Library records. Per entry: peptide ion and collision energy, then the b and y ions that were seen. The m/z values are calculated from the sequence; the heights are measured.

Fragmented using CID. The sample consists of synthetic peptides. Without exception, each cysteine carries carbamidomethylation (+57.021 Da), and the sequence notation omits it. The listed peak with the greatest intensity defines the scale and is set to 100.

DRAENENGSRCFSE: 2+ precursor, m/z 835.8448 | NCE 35
778.33  100.0 <y13²⁺>
956.39  12.0 <y8>
1199.47  9.0 <y10>
715.30  8.0 <b6>
762.32  7.0 <b13²⁺>
565.25  5.0 <b10²⁺>
472.22  4.0 <b4>
1399.55  4.0 <y12>
842.35  3.0 <y7>
586.26  2.0 <b5>
600.24  2.0 <y10²⁺>
645.27  2.0 <b11²⁺>
698.29  2.0 <y5>
785.32  2.0 <y6>
886.36  2.0 <b8>
973.40  2.0 <b9>
1085.43  2.0 <y9>
718.80  1.0 <b12²⁺>
1328.52  1.0 <y11>

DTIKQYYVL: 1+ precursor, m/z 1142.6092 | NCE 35
1011.51  100.0 <b8>
912.45  38.0 <b7>
749.38  23.0 <b6>
586.32  15.0 <b5>
1027.58  12.0 <y8>
813.45  10.0 <y6>
926.53  9.0 <y7>
458.26  6.0 <b4>
685.36  3.0 <y5>

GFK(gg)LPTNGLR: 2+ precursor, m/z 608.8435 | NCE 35
657.37  100.0 <b5>
560.32  72.0 <y5>
770.45  56.0 <y7>
506.80  49.0 <y8²⁺>
447.24  45.0 <b3>
580.33  30.0 <y9²⁺>
345.22  7.0 <y3>
459.27  4.0 <y4>
288.20  3.0 <y2>
929.48  3.0 <b8>
1042.57  3.0 <b9>
758.42  2.0 <b6>
872.46  2.0 <b7>
1012.59  2.0 <y8>

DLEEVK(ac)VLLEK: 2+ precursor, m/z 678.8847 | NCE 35
968.53  100.0 <b8>
389.24  93.0 <y3>
771.50  61.0 <y6>
1081.61  55.0 <b9>
502.32  52.0 <y4>
855.45  46.0 <b7>
564.83  37.0 <y9²⁺>
586.27  35.0 <b5>
601.39  34.0 <y5>
999.61  34.0 <y8>
1210.66  33.0 <b10>
756.38  31.0 <b6>
870.57  27.0 <y7>
276.16  20.0 <y2>
487.20  18.0 <b4>
358.16  15.0 <b3>
1128.65  15.0 <y9>
484.77  7.0 <b8²⁺>
229.12  6.0 <b2>
605.83  6.0 <b10²⁺>
621.37  6.0 <y10²⁺>
386.25  3.0 <y6²⁺>
435.79  2.0 <y7²⁺>
541.31  2.0 <b9²⁺>

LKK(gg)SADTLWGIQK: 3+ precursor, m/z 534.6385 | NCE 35
631.36  100.0 <y5>
486.28  72.0 <b8²⁺>
445.28  34.0 <y4>
579.32  21.0 <b9²⁺>
744.44  15.0 <y6>
429.74  13.0 <b7²⁺>
728.40  12.0 <b12²⁺>
379.21  10.0 <b6²⁺>
316.18  9.0 <y5²⁺>
664.37  9.0 <b11²⁺>
516.28  8.0 <y9²⁺>
744.91  8.0 <y12²⁺>
372.72  7.0 <y6²⁺>
571.36  7.0 <b4>
858.47  7.0 <b7>
757.42  6.0 <b6>
971.55  6.0 <b8>
642.39  5.0 <b5>
680.86  5.0 <y11²⁺>
845.49  5.0 <y7>
388.26  4.0 <y3>
423.25  4.0 <y7²⁺>
607.83  4.0 <b10²⁺>
242.19  3.0 <b2>
275.17  2.0 <y2>
321.70  2.0 <b5²⁺>
480.76  2.0 <y8²⁺>
484.32  2.0 <b3>
960.51  1.0 <y8>

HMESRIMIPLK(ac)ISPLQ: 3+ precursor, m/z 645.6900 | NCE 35
746.41  100.0 <b12²⁺>
789.93  81.0 <b13²⁺>
895.00  78.0 <b15²⁺>
444.25  36.0 <y4>
357.21  19.0 <y3>
689.87  19.0 <b11²⁺>
499.75  10.0 <b8²⁺>
557.33  7.0 <y5>
998.49  6.0 <b8>
604.82  4.0 <b10²⁺>
937.57  3.0 <y8>
260.16  2.0 <y2>
727.43  2.0 <y6>
838.45  2.0 <b14²⁺>
885.41  2.0 <b7>
443.21  1.0 <b7²⁺>
591.35  1.0 <y10²⁺>

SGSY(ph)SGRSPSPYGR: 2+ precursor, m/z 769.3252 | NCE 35
676.34  100.0 <y6>
492.26  64.0 <y4>
763.37  39.0 <y7>
532.27  33.0 <y10²⁺>
862.31  28.0 <b8>
697.30  27.0 <y12²⁺>
1046.39  24.0 <b10>
488.75  20.0 <y9²⁺>
579.29  18.0 <y5>
725.81  17.0 <y13²⁺>
959.36  17.0 <b9>
1306.56  15.0 <y11>
653.76  13.0 <b12²⁺>
1363.53  13.0 <b13>
475.12  9.0 <b4>
775.28  9.0 <b7>
395.20  6.0 <y3>
460.24  6.0 <y8²⁺>
682.27  6.0 <b13²⁺>
232.09  5.0 <b3>
523.70  5.0 <b10²⁺>
562.15  4.0 <b5>
976.50  4.0 <y9>
619.18  3.0 <b6>
1143.45  3.0 <b11>
480.18  2.0 <b9²⁺>
919.47  2.0 <y8>
1063.53  2.0 <y10>
388.14  1.0 <b7²⁺>
572.23  1.0 <b11²⁺>

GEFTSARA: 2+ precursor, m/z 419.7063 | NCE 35
652.34  100.0 <y6>
505.27  71.0 <y5>
326.67  68.0 <y6²⁺>
404.23  47.0 <y4>
187.07  43.0 <b2>
375.18  32.0 <b7²⁺>
317.19  31.0 <y3>
334.14  30.0 <b3>
435.19  24.0 <b4>
522.22  12.0 <b5>
246.16  6.0 <y2>
749.36  5.0 <b7>
593.26  3.0 <b6>
391.20  2.0 <y7²⁺>

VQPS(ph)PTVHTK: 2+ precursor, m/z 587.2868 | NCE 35
473.72  100.0 <y8²⁺>
946.44  72.0 <y8>
228.13  26.0 <b2>
425.20  16.0 <y7²⁺>
537.75  10.0 <y9²⁺>
385.22  5.0 <y3>
682.39  4.0 <y6>
849.39  4.0 <y7>
789.35  2.0 <b7>
492.19  1.0 <b4>

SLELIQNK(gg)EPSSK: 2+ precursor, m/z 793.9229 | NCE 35
418.23  100.0 <y4>
1169.62  68.0 <b9>
1031.51  64.0 <y8>
903.45  51.0 <y7>
443.25  35.0 <b4>
1144.60  30.0 <y9>
547.27  26.0 <y5>
1040.57  24.0 <b8>
556.33  23.0 <b5>
629.34  22.0 <y10²⁺>
693.86  22.0 <y11²⁺>
330.17  17.0 <b3>
684.39  15.0 <b6>
1257.68  9.0 <y10>
572.80  8.0 <y9²⁺>
1440.73  6.0 <b12>
321.18  5.0 <y3>
720.87  4.0 <b12²⁺>
1353.70  4.0 <b11>
516.26  3.0 <y8²⁺>
750.41  3.0 <y12²⁺>
677.35  2.0 <b11²⁺>
798.44  2.0 <b7>
1266.67  2.0 <b10>
1386.72  2.0 <y11>
234.14  1.0 <y2>
585.31  1.0 <b9²⁺>